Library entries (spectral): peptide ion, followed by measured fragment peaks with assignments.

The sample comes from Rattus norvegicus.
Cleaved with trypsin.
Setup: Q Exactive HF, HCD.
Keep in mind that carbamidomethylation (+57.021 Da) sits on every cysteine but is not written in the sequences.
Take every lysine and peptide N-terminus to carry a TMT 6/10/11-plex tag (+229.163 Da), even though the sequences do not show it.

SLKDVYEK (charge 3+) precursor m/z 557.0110
101.072	83	?
110.072	870	?
112.087	67	?
120.081	113	?
136.076	168	imm. Y
173.150	73	?
175.119	177	?
175.157	65	?
176.160	74	?
216.895	118	?
230.171	999	cleaved tag
248.181	240	?
304.162	77	?
317.203	80	b1
354.717	75	?
355.217	98	?
356.678	76	?
376.276	641	y1
377.232	66	?
377.285	87	?
399.708	80	?
417.711	105	?
431.709	80	?
433.299	103	?
445.260	426	?
451.790	524	b4^2
473.333	148	?
476.289	69	?
489.367	75	?
491.295	69	?
501.327	96	b5^2
505.323	112	y2
507.321	115	?
524.815	79	?
530.354	244	?
535.633	85	?
535.967	467	?
548.311	80	?
571.368	142	?
604.339	88	?
618.328	88	?
622.345	131	?
641.331	67	?
647.385	104	b7^2
656.385	91	?
661.355	80	?
668.386	118	y3
684.398	70	?
720.431	148	?
724.889	85	?
725.373	146	?
735.429	113	?
736.389	111	?
737.349	120	?
747.447	75	?
748.451	83	?
755.950	386	?
756.451	757	?
767.451	200	y4
806.469	65	?
883.457	81	?
954.496	105	?
955.493	215	?
956.494	215	?
How sure: 0.99

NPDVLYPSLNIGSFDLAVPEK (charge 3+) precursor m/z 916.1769
103.497	15	?
120.082	21	imm. F
136.076	37	imm. Y
167.080	18	int PS-H2O
185.091	15	int PS
200.138	13	int LN-CO
228.135	24	int LN
230.171	45	cleaved tag
280.166	32	?
301.690	21	y3^2
312.119	12	?
344.214	52	b1
350.135	10	int SFD
376.276	130	y1
383.155	16	?
384.726	14	?
407.156	18	int GSFD
412.220	120	int PSLN
466.258	18	?
497.310	12	?
502.229	13	?
505.319	28	y2
520.241	25	?
525.304	43	int PSLNI
547.292	12	?
556.295	56	b3
565.301	14	?
573.268	11	?
575.281	19	?
582.326	16	int PSLNIG
591.280	12	?
601.369	30	?
602.372	999	y3
605.837	16	?
633.351	12	?
634.303	15	?
652.328	12	?
655.363	82	b4
671.862	13	?
688.372	10	?
701.441	191	y4
728.407	75	?
740.447	13	a5
746.448	11	?
768.448	258	b5
772.479	118	y5
817.445	28	?
885.574	34	?
903.516	31	a6
914.438	30	?
923.477	11	?
931.509	597	b6
1000.593	46	y7
1016.543	17	?
1094.522	13	?
1097.571	25	?
1115.588	46	b8
1147.660	17	y8
1210.662	21	b9-H2O
1228.677	45	b9
1234.700	11	y9
1291.707	38	y10
1342.721	64	b10
1455.805	39	b11
How sure: 0.99

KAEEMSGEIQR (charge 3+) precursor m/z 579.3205
101.071	195	imm. Q
102.055	100	imm. E
110.072	773	?
112.087	161	imm. R-NH3
133.043	105	?
133.061	279	?
136.076	194	?
156.077	128	?
158.093	185	y1-NH3
175.119	999	y1
216.787	160	?
217.218	142	?
220.093	123	?
230.171	694	cleaved tag
248.182	289	?
258.156	106	?
286.151	142	y2-NH3
294.219	110	b1^2
345.197	156	?
357.239	296	?
376.276	548	?
394.258	254	b3^2
416.264	189	y3
458.778	275	b4^2
460.221	542	?
475.345	281	?
524.299	128	b5^2
538.270	151	?
542.788	171	?
546.308	112	?
547.308	239	?
547.787	204	?
548.315	733	?
554.321	283	?
557.654	862	?
558.651	117	?
567.814	128	b6^2
570.295	106	?
573.323	217	?
573.978	102	?
580.967	201	?
596.329	176	b7^2
599.314	162	?
602.320	157	y5
646.853	214	?
647.346	102	?
660.343	121	?
660.848	991	b8^2
689.348	191	?
699.416	438	?
700.410	116	?
707.404	139	?
717.390	339	b9^2
732.367	110	?
753.892	102	?
781.414	218	b10^2
789.402	381	?
789.913	954	?
820.397	192	y7
930.471	216	?
949.442	140	y8
1001.500	160	?
1002.487	170	?
1004.512	112	?
How sure: 0.99

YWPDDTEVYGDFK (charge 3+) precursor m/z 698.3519
102.055	242	imm. E
110.071	67	?
120.081	216	imm. F
136.076	649	imm. Y
159.092	87	imm. W
172.087	147	?
199.050	131	?
199.072	75	?
213.088	60	int PD
219.080	72	?
230.170	369	cleaved tag
235.144	76	?
246.157	112	?
248.180	64	?
263.070	234	?
328.114	94	int PDD
334.107	282	?
359.212	77	?
376.276	999	y1
393.234	124	b1
405.145	69	?
411.152	79	?
414.735	95	?
450.255	109	?
450.758	118	?
472.300	60	?
473.327	100	?
487.311	94	?
495.233	90	?
504.335	503	?
523.345	525	y2
561.270	153	?
579.314	442	b2
601.339	77	?
617.419	460	?
638.373	283	y3
674.354	113	?
695.393	755	y4
703.367	79	?
715.384	397	?
744.922	67	?
745.413	62	?
746.463	310	?
775.410	63	?
791.392	132	b4
828.466	309	?
830.458	76	?
848.430	67	?
858.459	417	y5
859.445	152	?
870.479	78	?
899.505	340	?
900.508	345	?
906.418	209	b5
957.529	93	y6
970.545	185	?
974.572	75	?
989.456	125	b6-H2O
1007.469	137	b6
1008.528	94	?
1108.512	67	a7
1136.511	519	b7
1233.607	73	?
1235.585	136	b8
How sure: 0.99